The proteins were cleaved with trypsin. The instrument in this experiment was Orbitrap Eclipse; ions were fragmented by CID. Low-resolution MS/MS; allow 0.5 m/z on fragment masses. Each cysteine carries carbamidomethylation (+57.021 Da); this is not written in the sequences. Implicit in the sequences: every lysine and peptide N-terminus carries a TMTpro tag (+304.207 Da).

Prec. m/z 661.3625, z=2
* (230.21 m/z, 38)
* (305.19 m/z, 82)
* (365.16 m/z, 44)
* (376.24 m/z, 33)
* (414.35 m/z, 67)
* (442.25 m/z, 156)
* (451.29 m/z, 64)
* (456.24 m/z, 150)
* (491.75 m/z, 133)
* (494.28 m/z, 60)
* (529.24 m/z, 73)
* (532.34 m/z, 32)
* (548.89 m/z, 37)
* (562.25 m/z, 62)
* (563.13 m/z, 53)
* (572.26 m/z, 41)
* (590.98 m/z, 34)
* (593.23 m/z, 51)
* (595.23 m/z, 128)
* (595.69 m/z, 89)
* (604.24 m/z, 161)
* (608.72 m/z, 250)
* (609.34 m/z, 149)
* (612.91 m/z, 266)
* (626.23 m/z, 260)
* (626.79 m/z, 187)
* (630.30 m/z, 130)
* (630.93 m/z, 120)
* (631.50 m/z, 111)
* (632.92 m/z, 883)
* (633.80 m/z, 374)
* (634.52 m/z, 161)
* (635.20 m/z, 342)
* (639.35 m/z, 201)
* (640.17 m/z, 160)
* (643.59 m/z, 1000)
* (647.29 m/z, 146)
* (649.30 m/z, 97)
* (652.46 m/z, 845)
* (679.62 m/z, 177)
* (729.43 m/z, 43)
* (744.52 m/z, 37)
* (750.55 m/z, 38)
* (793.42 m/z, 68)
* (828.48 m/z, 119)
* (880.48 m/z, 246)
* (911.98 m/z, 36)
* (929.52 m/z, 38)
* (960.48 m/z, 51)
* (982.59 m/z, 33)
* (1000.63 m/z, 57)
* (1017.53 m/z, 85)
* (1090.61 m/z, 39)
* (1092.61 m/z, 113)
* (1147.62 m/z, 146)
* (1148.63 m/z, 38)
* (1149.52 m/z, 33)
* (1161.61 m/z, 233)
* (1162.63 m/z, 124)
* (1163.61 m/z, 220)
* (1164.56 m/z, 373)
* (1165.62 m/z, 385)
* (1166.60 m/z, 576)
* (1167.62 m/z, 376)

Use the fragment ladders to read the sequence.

Since the precursor at m/z 661.3625 has charge 2+, its neutral mass is 1320.710 Da.

Reading from the C-terminal end, the y series starts at water plus a proton (19.018):
y ion 494.28: +475.26 = a stretch that the mass alone does not identify
y ion 593.23: +98.95 = V
y ion 793.42: +200.19 = a mass that would fit A + E, or L/I + S, or T + V
y ion 880.48: +87.06 = S
Between the last y ion and the whole peptide (MH+): 441.24 = H with the terminal +304.21

b series (read from the N-terminus; start 1.007, a proton):
b1 442.25: +441.24 = H with the terminal +304.21
b2 529.24: +86.99 = S
b4 729.43: +200.19 = a mass that would fit A + E, or L/I + S, or T + V
b5 828.48: +99.05 = V
b6 929.52: +101.04 = T
b7 1000.63: +71.11 = A
b8 1147.62: +146.99 = F
Taking water and the last b ion from MH+ leaves 156.09 = R

Reading, N- to C-terminus: HS[gap 200.19]VTAFR (unresolved stretches are given as masses).

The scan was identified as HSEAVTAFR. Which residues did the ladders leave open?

200.19 = EA (calculated 200.080)
Total: 1320.711 Da calculated, 1320.710 Da from the precursor.

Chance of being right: 99%
Explained peaks:
305.19 y2-NH3
376.24 y3-NH3
414.35 a1
442.25 b1
494.28 y4
529.24 b2
593.23 y5
630.30 a3
647.29 y6-NH3
652.46 parent-H2O++
729.43 b4
793.42 y7
828.48 b5
880.48 y8
929.52 b6
982.59 b7-H2O
1000.63 b7
1147.62 b8
1148.63 b8 13C